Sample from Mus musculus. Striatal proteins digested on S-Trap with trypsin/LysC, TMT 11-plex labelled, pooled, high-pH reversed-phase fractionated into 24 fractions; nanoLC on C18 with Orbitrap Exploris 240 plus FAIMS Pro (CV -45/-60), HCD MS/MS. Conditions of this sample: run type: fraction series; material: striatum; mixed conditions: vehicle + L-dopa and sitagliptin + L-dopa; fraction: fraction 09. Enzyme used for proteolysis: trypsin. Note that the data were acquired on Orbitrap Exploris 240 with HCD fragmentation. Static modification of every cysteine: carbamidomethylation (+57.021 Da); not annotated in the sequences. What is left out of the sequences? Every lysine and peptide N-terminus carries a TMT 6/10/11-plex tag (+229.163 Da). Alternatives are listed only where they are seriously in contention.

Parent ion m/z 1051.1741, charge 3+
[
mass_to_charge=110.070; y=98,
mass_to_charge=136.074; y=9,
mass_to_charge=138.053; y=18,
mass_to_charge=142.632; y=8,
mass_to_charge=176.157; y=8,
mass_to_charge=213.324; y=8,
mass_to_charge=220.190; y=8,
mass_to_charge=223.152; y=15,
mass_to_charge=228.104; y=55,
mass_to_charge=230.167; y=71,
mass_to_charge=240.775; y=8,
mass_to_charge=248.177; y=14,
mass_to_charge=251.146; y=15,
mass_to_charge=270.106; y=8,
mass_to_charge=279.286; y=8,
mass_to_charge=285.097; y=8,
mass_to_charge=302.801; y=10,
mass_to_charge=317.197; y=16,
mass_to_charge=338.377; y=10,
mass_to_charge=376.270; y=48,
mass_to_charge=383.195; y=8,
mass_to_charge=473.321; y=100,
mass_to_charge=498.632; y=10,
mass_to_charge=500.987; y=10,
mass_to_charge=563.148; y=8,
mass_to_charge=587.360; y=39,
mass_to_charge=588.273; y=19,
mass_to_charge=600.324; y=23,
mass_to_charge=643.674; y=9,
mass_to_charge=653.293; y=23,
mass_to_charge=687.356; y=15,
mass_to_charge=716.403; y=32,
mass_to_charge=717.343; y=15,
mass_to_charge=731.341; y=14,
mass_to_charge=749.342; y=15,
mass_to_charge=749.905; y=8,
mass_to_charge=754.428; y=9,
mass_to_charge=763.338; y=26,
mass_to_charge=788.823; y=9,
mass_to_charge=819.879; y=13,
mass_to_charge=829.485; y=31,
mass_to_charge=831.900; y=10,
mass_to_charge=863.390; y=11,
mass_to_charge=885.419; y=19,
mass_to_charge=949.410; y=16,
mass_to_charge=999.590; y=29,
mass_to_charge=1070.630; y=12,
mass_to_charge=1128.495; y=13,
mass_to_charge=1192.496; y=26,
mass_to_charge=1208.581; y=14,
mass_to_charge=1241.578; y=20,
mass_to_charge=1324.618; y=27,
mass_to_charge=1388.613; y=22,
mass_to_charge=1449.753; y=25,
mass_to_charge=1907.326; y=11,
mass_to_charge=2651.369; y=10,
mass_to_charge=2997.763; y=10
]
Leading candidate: SPWSM[Oxidation]DENLM[Oxidation]HISYEAGILENPK
Confidence: confident, 99%
Chemical formula: C133[13C]8H217N31[15N]2O44S2
Monoisotopic mass: 3150.5408 Da
Explained intensity: 61%
Bond coverage: 13 of 22
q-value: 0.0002
Protein: Argininosuccinate synthase (Ass1, P16460)
Species: Mus musculus
Measured neutral mass: 3150.500 Da
Annotation: 110.070 is imm H, 136.074 is imm Y, 223.152 is internal HI-CO, 230.167 is tag ion, 251.146 is internal HI, 285.097 is internal M[Oxidation]H, 317.197 is b1, 376.270 is y1, 473.321 is y2, 587.360 is y3, 600.324 is b3, 687.356 is b4, 716.403 is y4, 829.485 is y5, 885.419 is b6-CH4SO, 949.410 is b6, 999.590 is y7, 1070.630 is y8, 1128.495 is b8-CH4SO, 1192.496 is b8, 1241.578 is b9-CH4SO, 1388.613 is b22^2, 1449.753 is y11